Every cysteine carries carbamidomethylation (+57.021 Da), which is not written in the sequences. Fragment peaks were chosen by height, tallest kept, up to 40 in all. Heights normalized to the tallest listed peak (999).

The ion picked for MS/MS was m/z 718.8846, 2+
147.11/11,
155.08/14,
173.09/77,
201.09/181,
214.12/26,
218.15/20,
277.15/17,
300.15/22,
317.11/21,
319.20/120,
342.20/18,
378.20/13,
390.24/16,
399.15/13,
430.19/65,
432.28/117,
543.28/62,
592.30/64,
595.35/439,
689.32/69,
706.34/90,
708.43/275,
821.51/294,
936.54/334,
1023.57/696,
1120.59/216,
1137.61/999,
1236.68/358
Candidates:
#1 AEVNSDLIYITAK [0.99]
Mods: none | Chemical formula: C64H105N15O22 | Precursor error: -0.8 ppm | Intensity explained: 93% | From protein: Coagulation factor XIII A chain (F13A1, P00488) | Residues: 434-446 | Protein's organism: Homo sapiens | Measured neutral mass: 1435.755 Da | Residues the ladder does not order: A1-E2
Peak labels: 147.11 [y1], 173.09 [a2], 201.09 [b2], 214.12 [VN internal], 218.15 [y2], 277.15 [IY internal], 300.15 [b3], 317.11 [NSD internal], 319.20 [y3], 342.20 [DLI internal], 378.20 [YIT internal], 390.24 [LIY internal], 430.19 [EVNS internal], 432.28 [y4], 595.35 [y5], 708.43 [y6], 821.51 [y7], 936.54 [y8], 1023.57 [y9], 1120.59 [y10-17], 1137.61 [y10], 1236.68 [y11]

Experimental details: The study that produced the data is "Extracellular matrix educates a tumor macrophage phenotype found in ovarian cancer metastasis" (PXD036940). The biological source of the sample is Homo sapiens. Sample details: clinical group: ovarian cancer metastasis; extract: ECM enrichment, urea solubilization, trypsin digest. Peptides were produced with trypsin as the protease. The mass spectrometer was Q Exactive.